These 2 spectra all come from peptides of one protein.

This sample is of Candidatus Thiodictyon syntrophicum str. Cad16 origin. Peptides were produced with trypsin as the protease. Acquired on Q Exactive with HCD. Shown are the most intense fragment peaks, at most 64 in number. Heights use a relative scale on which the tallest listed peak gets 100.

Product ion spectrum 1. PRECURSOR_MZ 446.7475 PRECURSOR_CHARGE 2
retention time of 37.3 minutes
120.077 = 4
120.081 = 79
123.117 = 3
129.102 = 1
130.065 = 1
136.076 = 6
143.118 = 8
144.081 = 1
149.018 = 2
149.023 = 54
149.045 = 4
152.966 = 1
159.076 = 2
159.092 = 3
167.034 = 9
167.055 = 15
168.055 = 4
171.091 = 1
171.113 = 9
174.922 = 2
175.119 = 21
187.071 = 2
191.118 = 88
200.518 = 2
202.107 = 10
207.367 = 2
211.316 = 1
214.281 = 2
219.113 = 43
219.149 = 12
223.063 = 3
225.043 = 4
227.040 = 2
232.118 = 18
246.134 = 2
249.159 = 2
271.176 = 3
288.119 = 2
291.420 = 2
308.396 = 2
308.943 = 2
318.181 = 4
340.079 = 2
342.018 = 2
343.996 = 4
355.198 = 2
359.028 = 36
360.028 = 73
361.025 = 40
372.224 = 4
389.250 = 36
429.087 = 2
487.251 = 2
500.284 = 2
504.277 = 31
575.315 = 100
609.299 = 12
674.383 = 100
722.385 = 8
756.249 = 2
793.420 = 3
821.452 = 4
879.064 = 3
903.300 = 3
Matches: {"AFVADTIR": "very high, 99%"}
Labelled peaks:
120.077 = 4 n/a
120.081 = 79 imm F
123.117 = 3 n/a
129.102 = 1 n/a
130.065 = 1 n/a
136.076 = 6 n/a
143.118 = 8 internal VA-CO
144.081 = 1 n/a
149.018 = 2 n/a
149.023 = 54 n/a
149.045 = 4 n/a
152.966 = 1 n/a
159.076 = 2 internal AD-CO
159.092 = 3 n/a
167.034 = 9 n/a
167.055 = 15 n/a
168.055 = 4 n/a
171.091 = 1 n/a
171.113 = 9 internal VA
174.922 = 2 n/a
175.119 = 21 y1
187.071 = 2 internal AD
191.118 = 88 a2
200.518 = 2 n/a
202.107 = 10 n/a
207.367 = 2 n/a
211.316 = 1 n/a
214.281 = 2 n/a
219.113 = 43 b2
219.149 = 12 n/a
223.063 = 3 n/a
225.043 = 4 n/a
227.040 = 2 n/a
232.118 = 18 n/a
246.134 = 2 n/a
249.159 = 2 n/a
271.176 = 3 y2-NH3
288.119 = 2 internal ADT
291.420 = 2 n/a
308.396 = 2 n/a
308.943 = 2 n/a
318.181 = 4 b3
340.079 = 2 n/a
342.018 = 2 n/a
343.996 = 4 n/a
355.198 = 2 n/a
359.028 = 36 n/a
360.028 = 73 n/a
361.025 = 40 n/a
372.224 = 4 y3-NH3
389.250 = 36 y3
429.087 = 2 n/a
487.251 = 2 y4-NH3
500.284 = 2 n/a
504.277 = 31 y4
575.315 = 100 y5
609.299 = 12 n/a
674.383 = 100 y6
722.385 = 8 n/a
756.249 = 2 n/a
793.420 = 3 n/a
821.452 = 4 y7
879.064 = 3 n/a
903.300 = 3 n/a

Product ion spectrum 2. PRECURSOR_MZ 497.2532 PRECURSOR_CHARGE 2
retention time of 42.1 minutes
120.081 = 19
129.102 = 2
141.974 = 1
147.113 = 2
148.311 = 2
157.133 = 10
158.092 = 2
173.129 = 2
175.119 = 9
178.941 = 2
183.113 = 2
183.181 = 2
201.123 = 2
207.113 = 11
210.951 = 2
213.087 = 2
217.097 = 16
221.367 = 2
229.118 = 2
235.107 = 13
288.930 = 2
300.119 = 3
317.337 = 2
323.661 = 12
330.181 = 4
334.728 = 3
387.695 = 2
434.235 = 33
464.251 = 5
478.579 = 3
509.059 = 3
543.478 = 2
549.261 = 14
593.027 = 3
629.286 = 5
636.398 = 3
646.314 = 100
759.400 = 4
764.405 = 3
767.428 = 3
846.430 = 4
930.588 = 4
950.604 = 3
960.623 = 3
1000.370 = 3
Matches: {"FSLPDSTAR": "very high, 99%"}
Labelled peaks:
120.081 = 19 imm F
129.102 = 2 n/a
141.974 = 1 n/a
147.113 = 2 n/a
148.311 = 2 n/a
157.133 = 10 n/a
158.092 = 2 y1-NH3
173.129 = 2 internal SL-CO
175.119 = 9 y1
178.941 = 2 n/a
183.113 = 2 internal SL-H2O
183.181 = 2 n/a
201.123 = 2 internal SL
207.113 = 11 a2
210.951 = 2 n/a
213.087 = 2 internal PD
217.097 = 16 b2-H2O
221.367 = 2 n/a
229.118 = 2 n/a
235.107 = 13 b2
288.930 = 2 n/a
300.119 = 3 internal PDS
317.337 = 2 n/a
323.661 = 12 y6++
330.181 = 4 b3-H2O
334.728 = 3 n/a
387.695 = 2 n/a
434.235 = 33 y4
464.251 = 5 n/a
478.579 = 3 n/a
509.059 = 3 n/a
543.478 = 2 n/a
549.261 = 14 y5
593.027 = 3 n/a
629.286 = 5 b6-H2O
636.398 = 3 n/a
646.314 = 100 y6
759.400 = 4 y7
764.405 = 3 n/a
767.428 = 3 n/a
846.430 = 4 y8
930.588 = 4 n/a
950.604 = 3 n/a
960.623 = 3 n/a
1000.370 = 3 n/a

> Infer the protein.
OmpA-like domain-containing protein (THSYN_24610, A0A2K8UEA5).

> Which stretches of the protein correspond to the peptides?
AFVADTIR (23-30), FSLPDSTAR (90-98).

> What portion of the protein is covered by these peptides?
The coverage comes to 17 of 560 residues, or 3%.